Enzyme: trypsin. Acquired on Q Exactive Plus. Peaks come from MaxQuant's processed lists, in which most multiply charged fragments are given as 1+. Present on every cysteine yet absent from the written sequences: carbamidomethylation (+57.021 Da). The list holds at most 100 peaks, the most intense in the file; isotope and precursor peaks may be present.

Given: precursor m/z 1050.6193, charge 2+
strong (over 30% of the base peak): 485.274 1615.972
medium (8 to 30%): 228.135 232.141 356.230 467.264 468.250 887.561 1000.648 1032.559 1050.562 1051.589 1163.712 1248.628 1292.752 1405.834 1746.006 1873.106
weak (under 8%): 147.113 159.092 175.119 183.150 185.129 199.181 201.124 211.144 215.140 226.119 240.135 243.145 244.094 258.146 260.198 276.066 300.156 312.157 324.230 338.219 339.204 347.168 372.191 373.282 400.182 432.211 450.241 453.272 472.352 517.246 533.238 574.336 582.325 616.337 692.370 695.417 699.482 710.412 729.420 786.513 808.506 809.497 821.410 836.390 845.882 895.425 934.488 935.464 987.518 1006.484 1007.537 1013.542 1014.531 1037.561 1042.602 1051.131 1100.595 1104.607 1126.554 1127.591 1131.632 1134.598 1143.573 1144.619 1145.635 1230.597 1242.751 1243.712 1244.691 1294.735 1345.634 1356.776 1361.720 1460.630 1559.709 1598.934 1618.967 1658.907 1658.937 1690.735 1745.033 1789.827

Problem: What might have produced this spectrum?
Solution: LNKEPIIEYLTSNIVLLK 0.99

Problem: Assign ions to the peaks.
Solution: [(147.113, "y1"), (260.198, "y2"), (373.282, "y3"), (472.352, "y4"), (699.482, "y6"), (786.513, "y7"), (887.561, "y8"), (1000.648, "y9"), (1163.712, "y10"), (1292.752, "y11"), (1405.834, "y12"), (1615.972, "y14"), (1873.106, "y16"), (228.135, "b2"), (356.230, "b3"), (485.274, "b4"), (582.325, "b5"), (695.417, "b6"), (1100.595, "b9"), (1598.934, "y14-NH3"), (338.219, "b3-H2O"), (339.204, "b3-NH3"), (467.264, "b4-H2O"), (468.250, "b4-NH3"), (183.150, "PI-CO internal"), (211.144, "PI internal"), (215.140, "LT internal"), (240.135, "KE-H2O internal"), (243.145, "NK internal"), (258.146, "KE internal"), (324.230, "PII internal"), (372.191, "NKE internal"), (453.272, "EPII internal"), (616.337, "PIIEY internal"), (729.420, "PIIEYL internal")]

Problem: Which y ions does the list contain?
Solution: y1, y2, y3, y4, y6, y7, y8, y9, y10, y11, y12, y14 and y16.

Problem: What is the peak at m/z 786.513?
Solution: Identity of m/z 786.513: y7 - the last 7 residues (SNIVLLK), charge 1+.

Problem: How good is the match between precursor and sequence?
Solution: Computed m/z 1050.6194, giving -0.1 ppm error.